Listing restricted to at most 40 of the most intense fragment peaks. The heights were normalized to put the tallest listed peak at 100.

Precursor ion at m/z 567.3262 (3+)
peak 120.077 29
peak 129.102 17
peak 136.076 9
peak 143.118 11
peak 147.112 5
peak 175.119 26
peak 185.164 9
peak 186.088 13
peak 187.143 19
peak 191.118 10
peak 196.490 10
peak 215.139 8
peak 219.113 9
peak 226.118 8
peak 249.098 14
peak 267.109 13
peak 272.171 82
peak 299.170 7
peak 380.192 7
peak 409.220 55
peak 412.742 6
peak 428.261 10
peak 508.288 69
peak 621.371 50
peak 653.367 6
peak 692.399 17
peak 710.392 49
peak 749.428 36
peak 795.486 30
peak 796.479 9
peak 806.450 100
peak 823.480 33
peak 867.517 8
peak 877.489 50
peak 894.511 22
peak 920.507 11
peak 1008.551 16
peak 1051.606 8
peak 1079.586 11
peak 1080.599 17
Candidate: GTIRPQGLAGGALVFSR
Reliability: near certain, 99%
Molecular formula: C75H126N24O21
Calculated monoisotopic mass: 1698.9529 Da
Backbone bonds with an ion: 11 of 16
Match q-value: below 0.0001
Observed mass: 1698.957 Da
What each peak is: 175.119 is y1 | 409.220 is y3 | 508.288 is y4 | 621.371 is y5 | 692.399 is y6 | 749.428 is y7 | 806.450 is y8 | 877.489 is y9 | 428.261 is b4 | 653.367 is b6 | 710.392 is b7 | 823.480 is b8 | 894.511 is b9 | 1008.551 is b11 | 1079.586 is b12 | 795.486 is a8 | 186.088 is internal-QG | 187.143 is internal-TI-CO | 215.139 is internal-TI | 226.118 is internal-PQ | 299.170 is internal-QGL

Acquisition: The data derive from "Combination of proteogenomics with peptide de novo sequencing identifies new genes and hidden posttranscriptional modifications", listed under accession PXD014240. The analysed material came from Sordaria macrospora. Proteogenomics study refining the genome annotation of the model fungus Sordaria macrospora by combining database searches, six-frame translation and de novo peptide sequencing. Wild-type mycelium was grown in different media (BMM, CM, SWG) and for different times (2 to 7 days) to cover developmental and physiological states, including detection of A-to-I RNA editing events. Sample details: strain: R19027 (wild type); genotype: wild type; genome: PRJNA391581; material: mycelium; time: 7 days; medium: BMM liquid medium; method: trypsin digestion, pH 8. The proteins were cleaved with trypsin.